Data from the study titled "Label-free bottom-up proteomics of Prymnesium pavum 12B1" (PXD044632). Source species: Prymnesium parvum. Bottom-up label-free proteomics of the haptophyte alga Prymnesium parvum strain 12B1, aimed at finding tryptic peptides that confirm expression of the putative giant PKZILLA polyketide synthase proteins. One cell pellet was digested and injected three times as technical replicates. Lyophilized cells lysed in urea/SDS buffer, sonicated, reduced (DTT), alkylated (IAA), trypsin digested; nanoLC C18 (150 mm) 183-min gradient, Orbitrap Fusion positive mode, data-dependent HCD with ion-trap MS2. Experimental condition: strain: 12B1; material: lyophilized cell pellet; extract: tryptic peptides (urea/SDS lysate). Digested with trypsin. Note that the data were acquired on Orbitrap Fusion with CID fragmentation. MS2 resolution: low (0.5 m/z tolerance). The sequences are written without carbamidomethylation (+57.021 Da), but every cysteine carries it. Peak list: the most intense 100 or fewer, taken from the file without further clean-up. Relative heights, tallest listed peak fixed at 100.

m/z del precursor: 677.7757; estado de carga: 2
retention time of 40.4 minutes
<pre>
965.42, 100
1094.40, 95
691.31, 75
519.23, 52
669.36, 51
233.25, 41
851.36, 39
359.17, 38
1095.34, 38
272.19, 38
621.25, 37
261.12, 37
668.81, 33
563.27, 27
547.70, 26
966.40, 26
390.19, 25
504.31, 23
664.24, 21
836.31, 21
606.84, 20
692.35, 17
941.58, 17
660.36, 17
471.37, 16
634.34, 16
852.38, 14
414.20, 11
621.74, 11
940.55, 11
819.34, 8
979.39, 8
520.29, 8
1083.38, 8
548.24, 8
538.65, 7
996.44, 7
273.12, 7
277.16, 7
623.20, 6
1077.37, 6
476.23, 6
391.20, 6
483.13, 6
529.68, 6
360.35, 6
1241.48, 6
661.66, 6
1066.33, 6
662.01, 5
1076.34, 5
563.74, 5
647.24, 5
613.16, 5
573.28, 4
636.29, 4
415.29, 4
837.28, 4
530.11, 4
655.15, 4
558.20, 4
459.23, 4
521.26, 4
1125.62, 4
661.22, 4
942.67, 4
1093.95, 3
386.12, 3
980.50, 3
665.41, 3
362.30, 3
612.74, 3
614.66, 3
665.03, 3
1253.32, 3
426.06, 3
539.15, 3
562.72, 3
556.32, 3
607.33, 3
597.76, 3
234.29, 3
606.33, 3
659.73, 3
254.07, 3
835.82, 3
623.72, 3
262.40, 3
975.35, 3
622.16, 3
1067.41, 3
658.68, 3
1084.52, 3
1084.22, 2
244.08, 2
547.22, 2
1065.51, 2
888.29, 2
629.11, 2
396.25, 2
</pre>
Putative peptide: IFENCGDCSPR
Confidence in the match: 99%
Molecular formula: C54H83N17O20S2
Theoretical neutral mass: 1353.5442 Da
Protein: Amine oxidase (AB1Y20_014544, A0AB34IAU5)
Protein positions: 519-529
Protein's organism: Prymnesium parvum
Measured neutral mass: 1353.537 Da
Order taken from the database: P10-R11
Assignments: 233.25 a2 | 261.12 b2 | 272.19 y2 | 359.17 y3 | 360.35 y3+i | 362.30 a3 | 390.19 b3 | 391.20 b3+i | 476.23 a4 | 504.31 b4 | 519.23 y4 | 520.29 y4+i | 547.70 y9^2 | 621.25 y10^2 | 634.34 y5 | 636.29 a5 | 647.24 b5-17 | 664.24 b5 | 668.81 prec-18^2 | 691.31 y6 | 692.35 y6+i | 819.34 b7-17 | 836.31 b7 | 837.28 b7+i | 851.36 y7 | 852.38 y7+i | 965.42 y8 | 966.40 y8+i | 979.39 b8-17 | 980.50 b8-17+i | 996.44 b8 | 1066.33 b9-17 | 1067.41 b9-17+i | 1076.34 y9-18 | 1077.37 y9-17 | 1083.38 b9 | 1084.22 b9+i | 1094.40 y9 | 1095.34 y9+i | 1241.48 y10